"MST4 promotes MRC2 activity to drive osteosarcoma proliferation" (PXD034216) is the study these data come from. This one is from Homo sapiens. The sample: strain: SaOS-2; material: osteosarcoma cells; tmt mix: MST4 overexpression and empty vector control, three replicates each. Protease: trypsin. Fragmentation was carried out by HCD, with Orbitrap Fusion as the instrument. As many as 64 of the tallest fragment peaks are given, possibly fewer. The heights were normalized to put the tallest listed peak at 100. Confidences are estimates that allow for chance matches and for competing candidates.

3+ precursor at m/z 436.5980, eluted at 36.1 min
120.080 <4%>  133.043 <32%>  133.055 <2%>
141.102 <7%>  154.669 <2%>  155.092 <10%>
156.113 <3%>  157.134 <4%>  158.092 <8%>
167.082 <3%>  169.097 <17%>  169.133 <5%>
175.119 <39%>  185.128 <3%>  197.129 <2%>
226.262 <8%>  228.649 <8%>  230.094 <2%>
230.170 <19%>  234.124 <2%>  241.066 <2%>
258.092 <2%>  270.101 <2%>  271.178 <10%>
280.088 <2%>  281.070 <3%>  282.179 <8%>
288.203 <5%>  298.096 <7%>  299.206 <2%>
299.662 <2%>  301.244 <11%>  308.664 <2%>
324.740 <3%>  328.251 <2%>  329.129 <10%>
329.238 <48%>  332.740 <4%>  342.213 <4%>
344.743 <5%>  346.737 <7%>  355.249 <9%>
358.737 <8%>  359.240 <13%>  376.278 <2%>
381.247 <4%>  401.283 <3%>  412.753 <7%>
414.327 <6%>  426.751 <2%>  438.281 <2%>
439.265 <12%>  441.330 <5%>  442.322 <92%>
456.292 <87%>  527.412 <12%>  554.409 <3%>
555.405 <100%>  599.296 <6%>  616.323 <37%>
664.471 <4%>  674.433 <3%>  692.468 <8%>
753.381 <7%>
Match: (tmt)-VLLHC(cam)PALR (0.99)
Chemical formula: C56[13C]4H103N16[15N]O13S | Calculated monoisotopic mass: 1306.7747 Da | Precursor mass error: -1.9 ppm | Protein: DALR anticodon-binding domain-containing protein 3 (DALRD3, Q5D0E6) | Taxon: Homo sapiens
Fragment assignments:
immonium C(cam)	133.043
internal PA-CO	141.102
internal AL-CO	157.134
y1-NH3	158.092
internal PA	169.097
y1	175.119
internal AL	185.128
y4(2+)	228.649
internal C(cam)P-CO	230.094
intact tag	230.170
internal C(cam)P	258.092
internal HC(cam)-CO	270.101
y2-NH3	271.178
internal PAL	282.179
y2	288.203
internal HC(cam)	298.096
a1	301.244
y5(2+)	308.664
internal C(cam)PA	329.129
b1	329.238
y3-NH3	342.213
b4(2+)	346.737
y3	359.240
a2	414.327
b5(2+)	426.751
y4-H2O	438.281
y4-NH3	439.265
b2	442.322
y4	456.292
a3	527.412
b3	555.405
y5-NH3	599.296
y5	616.323
a4	664.471
b4	692.468
y6	753.381